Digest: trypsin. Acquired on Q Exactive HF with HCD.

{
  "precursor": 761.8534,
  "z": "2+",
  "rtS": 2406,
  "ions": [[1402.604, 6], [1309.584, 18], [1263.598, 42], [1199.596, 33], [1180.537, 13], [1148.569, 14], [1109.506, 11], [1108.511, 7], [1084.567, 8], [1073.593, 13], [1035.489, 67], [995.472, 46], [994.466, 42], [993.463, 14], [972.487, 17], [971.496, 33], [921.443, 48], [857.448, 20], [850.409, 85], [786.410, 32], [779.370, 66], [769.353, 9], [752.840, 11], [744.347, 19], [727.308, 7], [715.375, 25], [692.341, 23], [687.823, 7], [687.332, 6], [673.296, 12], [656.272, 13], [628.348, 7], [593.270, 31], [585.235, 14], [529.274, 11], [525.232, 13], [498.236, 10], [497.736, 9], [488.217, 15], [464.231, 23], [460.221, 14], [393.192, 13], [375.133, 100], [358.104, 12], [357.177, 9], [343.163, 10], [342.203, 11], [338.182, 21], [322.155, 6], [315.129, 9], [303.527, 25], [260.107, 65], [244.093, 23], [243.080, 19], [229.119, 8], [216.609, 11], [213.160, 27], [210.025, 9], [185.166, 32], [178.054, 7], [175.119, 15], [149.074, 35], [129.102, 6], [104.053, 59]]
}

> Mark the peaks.
375.133: b3, 850.409: y8, 1035.489: y10, 779.370: y7, 260.107: b2, 104.053: immonium M, 921.443: y9, 1263.598: y12, 971.496: y10-CH4SO, 1199.596: y12-CH4SO, 786.410: y8-CH4SO, 593.270: y5, 715.375: y7-CH4SO, 244.093: int QD, 692.341: y6, 464.231: y4, 857.448: y9-CH4SO, 243.080: b2-NH3, 488.217: b4, 175.119: y1, 1148.569: y11, 460.221: a4, 585.235: b5-NH3, 656.272: b6-NH3, 393.192: y3, 358.104: b3-NH3, 673.296: b6, 529.274: y5-CH4SO, 752.840: precursor-H2O²⁺, 343.163: int DLN, 357.177: int QDL, 229.119: int DL, 727.308: b7-NH3, 687.823: y13-NH3²⁺, 687.332: y13-H2O²⁺, 322.155: y2

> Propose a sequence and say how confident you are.
MQDLNAASVEAAM(+15.99)R - 0.99

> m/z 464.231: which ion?
For m/z 464.231, the assignment is y4: the last 4 residues (AAMR), charge 1+.

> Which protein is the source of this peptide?
Large ribosomal subunit protein uL11 (rplK, A0A3D9HUJ1, Cohnella phaseoli), residues 113 to 126; it is shared, with other genes numbering 1.

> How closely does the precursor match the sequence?
Against the calculated m/z of 761.8531, the error is +0.4 ppm.